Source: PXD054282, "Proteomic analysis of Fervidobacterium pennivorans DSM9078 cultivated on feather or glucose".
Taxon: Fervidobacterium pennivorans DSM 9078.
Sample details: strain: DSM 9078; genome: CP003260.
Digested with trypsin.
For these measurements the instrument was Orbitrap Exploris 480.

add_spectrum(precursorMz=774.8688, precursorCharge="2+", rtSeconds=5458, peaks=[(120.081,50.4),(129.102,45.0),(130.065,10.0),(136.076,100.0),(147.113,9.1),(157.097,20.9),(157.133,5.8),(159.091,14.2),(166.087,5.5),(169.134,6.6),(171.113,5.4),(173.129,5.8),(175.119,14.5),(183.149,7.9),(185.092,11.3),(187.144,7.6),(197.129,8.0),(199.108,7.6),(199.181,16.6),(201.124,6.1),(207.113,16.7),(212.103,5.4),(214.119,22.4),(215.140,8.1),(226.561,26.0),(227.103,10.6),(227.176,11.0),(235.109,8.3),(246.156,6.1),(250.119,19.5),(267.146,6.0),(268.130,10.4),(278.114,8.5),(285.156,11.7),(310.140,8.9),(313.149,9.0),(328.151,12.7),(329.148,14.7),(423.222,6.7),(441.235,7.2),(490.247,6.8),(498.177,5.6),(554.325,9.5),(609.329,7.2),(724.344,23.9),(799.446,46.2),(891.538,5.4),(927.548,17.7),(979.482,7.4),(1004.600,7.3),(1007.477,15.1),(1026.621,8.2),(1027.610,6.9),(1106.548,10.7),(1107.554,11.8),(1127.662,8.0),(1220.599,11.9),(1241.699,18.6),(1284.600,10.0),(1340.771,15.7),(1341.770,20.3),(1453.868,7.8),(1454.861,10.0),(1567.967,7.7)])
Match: ILMNHDPWVNYF, highly likely, 90%
PTMs: none | Elemental formula: C74H101N17O18S | Monoisotopic mass: 1547.7231 Da | Precursor mass error: -0.0 ppm | Share of listed intensity explained: 34% | Backbone bonds with an ion: 7 of 11 | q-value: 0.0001 | Species: Fervidobacterium pennivorans | Measured neutral mass: 1547.723 Da | Peptide ends: one end was not made by the enzyme | Residues whose order the peaks leave open: M3-H5, P7-W8
Peak annotations: {"y1": 166.087, "y2": 329.148, "b2": 227.176, "b5": 609.329, "b6": 724.344, "b8": 1007.477, "b9": 1106.548, "b10": 1220.599, "a2": 199.181, "a8": 979.482, "internal MNHD": 498.177, "imm. F": 120.081, "imm. Y": 136.076, "imm. W": 159.091, "b9 13C": 1107.554}